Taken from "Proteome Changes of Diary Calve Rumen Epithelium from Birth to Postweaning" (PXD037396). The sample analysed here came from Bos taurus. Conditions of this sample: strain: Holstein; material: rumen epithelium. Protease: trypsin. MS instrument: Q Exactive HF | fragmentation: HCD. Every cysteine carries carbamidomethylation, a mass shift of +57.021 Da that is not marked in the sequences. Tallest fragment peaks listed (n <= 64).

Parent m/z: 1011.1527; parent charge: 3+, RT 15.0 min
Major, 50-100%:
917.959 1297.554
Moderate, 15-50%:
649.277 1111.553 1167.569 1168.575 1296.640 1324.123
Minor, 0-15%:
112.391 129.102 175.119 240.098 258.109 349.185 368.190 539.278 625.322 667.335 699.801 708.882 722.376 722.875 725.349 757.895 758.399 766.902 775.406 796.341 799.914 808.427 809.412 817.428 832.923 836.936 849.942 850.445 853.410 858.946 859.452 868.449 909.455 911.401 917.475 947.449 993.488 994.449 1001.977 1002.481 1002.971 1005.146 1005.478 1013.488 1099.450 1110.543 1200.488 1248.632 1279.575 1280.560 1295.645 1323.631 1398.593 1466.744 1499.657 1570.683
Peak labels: 175.119 -> y1, 349.185 -> y3, 796.341 -> y8, 1099.450 -> y11, 1200.488 -> y12, 1297.554 -> y13, 649.277 -> y13++, 1398.593 -> y14, 699.801 -> y14++, 1499.657 -> y15, 1570.683 -> y16, 1323.631 -> y26++, 258.109 -> b2, 766.902 -> b14++, 817.428 -> b15++, 240.098 -> b2-H2O, 368.190 -> b3-H2O, 1248.632 -> b11-NH3, 722.376 -> b13-H2O++, 722.875 -> b13-NH3++, 757.895 -> b14-H2O++, 758.399 -> b14-NH3++, 808.427 -> b15-H2O++, 858.946 -> b16-H2O++, 859.452 -> b16-NH3++, 1005.146 -> precursor-H2O+++, 1005.478 -> precursor-NH3+++, 1324.123 -> y26++ isotope
Best candidate: QEKPAERPVETPVATTPTSTDSTSGDSSR
Posterior probability: 90%
Modifications: none; Molecular formula: C123H203N37O52; Theoretical neutral mass: 3030.4378 Da; Error: -0.5 ppm; Share of listed intensity explained: 44%; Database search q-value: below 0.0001; Observed mass: 3030.436 Da